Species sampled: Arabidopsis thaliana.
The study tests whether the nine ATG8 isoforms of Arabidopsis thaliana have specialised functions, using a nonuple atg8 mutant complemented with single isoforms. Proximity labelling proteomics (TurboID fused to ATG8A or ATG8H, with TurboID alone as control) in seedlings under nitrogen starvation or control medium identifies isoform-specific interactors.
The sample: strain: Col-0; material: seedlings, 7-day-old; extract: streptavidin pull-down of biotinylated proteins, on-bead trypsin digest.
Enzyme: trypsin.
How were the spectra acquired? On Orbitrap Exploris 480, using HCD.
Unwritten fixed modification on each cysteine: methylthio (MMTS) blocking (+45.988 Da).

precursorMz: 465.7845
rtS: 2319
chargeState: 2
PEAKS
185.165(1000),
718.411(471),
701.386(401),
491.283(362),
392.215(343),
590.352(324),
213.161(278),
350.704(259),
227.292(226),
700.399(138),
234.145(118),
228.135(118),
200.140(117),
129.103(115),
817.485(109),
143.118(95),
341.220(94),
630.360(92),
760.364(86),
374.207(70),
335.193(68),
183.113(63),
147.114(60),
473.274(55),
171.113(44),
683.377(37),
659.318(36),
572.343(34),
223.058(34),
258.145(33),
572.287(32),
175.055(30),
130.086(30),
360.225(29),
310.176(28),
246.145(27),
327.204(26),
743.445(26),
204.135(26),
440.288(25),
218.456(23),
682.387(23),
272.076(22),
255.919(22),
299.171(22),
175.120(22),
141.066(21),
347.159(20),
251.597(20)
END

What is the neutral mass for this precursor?
929.554 Da, from (m/z − 1.00728) × 2.

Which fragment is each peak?
147.114 = y1 +K, 234.145 = y2 +S, 335.193 = y3 +T, 392.215 = y4 +G, 491.283 = y5 +V, 246.145 = y5++, 590.352 = y6 +V, 718.411 = y7 +Q, 817.485 = y8 +V, 213.161 = b2 +LV, 341.220 = b3 +Q, 440.288 = b4 +V, 129.103 = y1-H2O, 130.086 = y1-NH3, 374.207 = y4-H2O, 473.274 = y5-H2O, 572.343 = y6-H2O, 700.399 = y7-H2O, 701.386 = y7-NH3, 350.704 = y7-H2O++, 185.165 = a2, 200.140 = int(VQ-CO), 228.135 = int(VQ), 258.145 = int(VGT), 327.204 = int(VQV)

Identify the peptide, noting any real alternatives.
LVQVVGTSK, probability 0.99

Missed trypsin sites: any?
No site was missed.

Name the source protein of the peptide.
Zinc finger CCCH domain-containing protein 44 (At3g51120, Q9SD34), residues 504 to 512; number of other genes with the same peptide: 8.

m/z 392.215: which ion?
The identity of the m/z 392.215 peak is y4: the last 4 residues (GTSK), charge 1+.